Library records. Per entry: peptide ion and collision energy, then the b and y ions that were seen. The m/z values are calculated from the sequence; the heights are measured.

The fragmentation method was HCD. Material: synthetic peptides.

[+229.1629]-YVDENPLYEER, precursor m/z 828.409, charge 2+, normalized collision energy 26
{175.119, 420} y1 | {304.162, 510} y2 | {393.234, 390} b1 | {433.204, 70} y3 | {492.302, 220} b2 | {596.267, 70} y4 |
{607.329, 1000} b3 | {632.296, 20} y10 2+ | {736.371, 250} b4 | {806.404, 310} y6 | {850.414, 570} b5 | {920.447, 240} y7 |
{947.467, 50} b6 | {1049.490, 780} y8 | {1060.551, 270} b7 | {1164.517, 260} y9 | {1223.615, 180} b8 | {1263.585, 340} y10 |
{1352.657, 300} b9 | {1481.700, 240} b10

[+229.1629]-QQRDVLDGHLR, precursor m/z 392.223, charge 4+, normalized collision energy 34
{175.119, 280} y1 | {213.135, 680} y3 2+ | {241.645, 830} y4 2+ | {288.203, 890} y2 | {299.159, 60} y5 2+ | {321.698, 50} b3 2+ |
{355.701, 50} y6 2+ | {358.229, 60} b1 | {379.211, 1000} b4 2+ | {425.262, 120} y3 | {426.897, 10} b9 3+ | {428.746, 410} b5 2+ |
{462.749, 10} y8 2+ | {482.283, 150} y4 | {485.288, 150} b6 2+ | {486.287, 40} b2 | {542.801, 600} b7 2+ | {571.312, 250} b8 2+ |
{597.310, 120} y5 | {604.828, 10} y10 2+ | {710.394, 20} y6 | {856.484, 10} b5

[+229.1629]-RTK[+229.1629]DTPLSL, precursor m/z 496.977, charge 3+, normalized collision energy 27
{132.102, 110} y1 | {219.134, 170} y2 | {429.271, 60} y4 | {480.306, 1000} b4 2+ | {530.318, 320} y5 | {530.829, 80} b5 2+ |
{635.898, 270} b7 2+ | {679.414, 110} b8 2+

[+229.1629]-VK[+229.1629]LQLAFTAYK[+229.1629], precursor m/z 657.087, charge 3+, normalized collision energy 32
{329.239, 70} b1 | {343.752, 80} b2 2+ | {376.276, 240} y1 | {400.294, 110} b3 2+ | {464.323, 730} b4 2+ | {520.865, 670} b5 2+ |
{539.339, 400} y2 | {556.384, 1000} b6 2+ | {610.376, 370} y3 | {629.918, 500} b7 2+ | {680.442, 340} b8 2+ | {686.497, 30} b2 |
{711.424, 470} y4 | {715.960, 170} b9 2+ | {797.492, 50} b10 2+ | {799.581, 30} b3 | {821.011, 100} y10 2+ | {858.492, 370} y5 |
{927.639, 60} b4 | {929.529, 270} y6 | {1040.723, 40} b5 | {1042.613, 120} y7 | {1111.760, 80} b6 | {1170.672, 40} y8 |
{1258.829, 40} b7 | {1283.756, 20} y9 | {1359.876, 20} b8 | {1430.914, 10} b9

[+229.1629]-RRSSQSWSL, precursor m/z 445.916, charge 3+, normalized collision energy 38
{132.102, 1000} y1 | {219.134, 646} y2 | {271.690, 62} b2 2+ | {315.206, 21} b3 2+ | {358.722, 125} b4 2+ | {386.271, 83} b1 |
{422.751, 365} b5 2+ | {466.267, 760} b6 2+ | {559.307, 354} b7 2+ | {602.823, 198} b8 2+ | {931.527, 62} b6

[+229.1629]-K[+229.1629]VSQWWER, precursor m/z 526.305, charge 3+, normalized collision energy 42
{175.119, 1000} y1 | {294.218, 250} b1 2+ | {304.162, 100} y2 | {343.752, 120} b2 2+ | {387.268, 330} b3 2+ | {451.297, 780} b4 2+ |
{490.241, 120} y3 | {544.337, 300} b5 2+ | {587.428, 70} b1 | {637.377, 60} b6 2+ | {676.320, 90} y4 | {686.497, 30} b2 |
{701.898, 80} b7 2+ | {773.529, 40} b3 | {804.379, 50} y5 | {891.411, 120} y6 | {901.587, 80} b4 | {990.479, 100} y7 |
{1087.666, 20} b5

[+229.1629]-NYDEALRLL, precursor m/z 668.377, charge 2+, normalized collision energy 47
{132.102, 60} y1 | {245.186, 120} y2 | {344.213, 690} b1 | {401.287, 170} y3 | {507.276, 290} b2 | {514.371, 70} y4 |
{546.288, 60} b7 2+ | {585.408, 250} y5 | {622.303, 1000} b3 | {714.451, 340} y6 | {751.346, 880} b4 | {822.383, 480} b5 |
{829.478, 50} y7 | {935.467, 90} b6 | {992.541, 50} y8

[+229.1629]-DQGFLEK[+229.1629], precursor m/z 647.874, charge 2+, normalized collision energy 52
{345.197, 1000} b1 | {376.276, 210} y1 | {473.256, 110} b2 | {505.318, 80} y2 | {530.277, 100} b3 | {618.402, 30} y3 |
{677.346, 50} b4 | {822.492, 10} y5

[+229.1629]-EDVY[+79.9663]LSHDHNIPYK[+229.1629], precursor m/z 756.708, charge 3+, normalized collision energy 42
{318.700, 20} y3 2+ | {359.213, 110} b1 | {376.276, 420} y1 | {474.240, 360} b2 | {539.339, 170} y2 | {573.308, 190} b3 |
{577.260, 20} b7 2+ | {634.773, 200} b8 2+ | {636.392, 1000} y3 | {703.303, 50} b9 2+ | {749.476, 120} y4 | {760.324, 80} b10 2+ |
{816.338, 190} b4 | {863.519, 40} y5 | {929.422, 100} b5 | {1016.454, 40} b6 | {1153.513, 10} b7 | {1268.540, 40} b8

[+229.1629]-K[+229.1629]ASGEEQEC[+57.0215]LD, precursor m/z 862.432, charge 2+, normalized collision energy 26
{247.129, 30} y2 | {407.159, 80} y3 | {466.284, 40} b5 2+ | {530.806, 90} b6 2+ | {536.202, 20} y4 | {587.428, 50} b1 |
{594.835, 120} b7 2+ | {658.465, 30} b2 | {659.356, 330} b8 2+ | {664.261, 20} y5 | {739.372, 880} b9 2+ | {745.497, 20} b3 |
{795.914, 1000} b10 2+ | {931.561, 40} b5 | {1060.604, 40} b6 | {1188.662, 50} b7 | {1317.705, 90} b8

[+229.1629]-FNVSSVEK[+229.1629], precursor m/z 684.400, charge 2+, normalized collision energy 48
{376.276, 470} y1 | {377.239, 670} b1 | {491.282, 1000} b2 | {505.318, 260} y2 | {590.350, 250} b3 | {604.387, 100} y3 |
{677.382, 230} b4 | {691.419, 100} y4 | {764.414, 160} b5 | {778.451, 130} y5 | {863.482, 30} b6 | {877.519, 30} y6 |
{991.562, 20} y7 | {992.525, 40} b7